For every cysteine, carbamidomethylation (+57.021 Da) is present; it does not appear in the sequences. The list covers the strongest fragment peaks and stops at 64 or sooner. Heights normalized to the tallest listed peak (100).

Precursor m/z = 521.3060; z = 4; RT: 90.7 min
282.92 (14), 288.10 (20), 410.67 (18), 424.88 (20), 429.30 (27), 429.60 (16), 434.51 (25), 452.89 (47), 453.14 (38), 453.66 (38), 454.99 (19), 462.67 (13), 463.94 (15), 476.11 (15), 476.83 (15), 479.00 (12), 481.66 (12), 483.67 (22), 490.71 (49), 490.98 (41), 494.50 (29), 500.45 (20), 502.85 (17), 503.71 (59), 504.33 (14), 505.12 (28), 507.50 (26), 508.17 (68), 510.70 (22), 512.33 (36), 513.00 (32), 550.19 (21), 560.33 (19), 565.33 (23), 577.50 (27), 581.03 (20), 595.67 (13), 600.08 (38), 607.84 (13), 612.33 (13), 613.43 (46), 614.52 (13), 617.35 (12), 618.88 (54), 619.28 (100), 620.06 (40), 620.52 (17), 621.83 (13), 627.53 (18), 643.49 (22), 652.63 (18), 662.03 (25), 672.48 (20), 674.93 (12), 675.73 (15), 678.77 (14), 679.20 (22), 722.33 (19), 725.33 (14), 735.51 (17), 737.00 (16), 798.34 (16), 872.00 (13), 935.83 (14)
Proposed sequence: VKGVIHWVSAAHALPVEIR (high)
Modifications: none; Molecular formula: C97H156N28O23; Intensity explained: 28%; Backbone bonds with an ion: 6 of 18; Protein: Glutamine--tRNA ligase (glnS, Q8X9H8); Species: Escherichia coli; Order not shown by the fragments: V1-K2, V4-H12, P15-E17, I18-R19
What each peak is:
288.10,y2+
613.43,y5+
600.08,y16+++
619.28,y17+++
643.49,b12++
679.20,b13++
453.14,b13+++
735.51,b14++
490.71,b14+++
617.35,b6-NH3+
503.71,b9++ or y9++
614.52,y5+ isotope

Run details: Source species: Escherichia coli. Experimental condition: material: cells. The digesting enzyme was trypsin. Data acquired on LTQ Orbitrap Elite. Fragment tolerance: 0.5 m/z.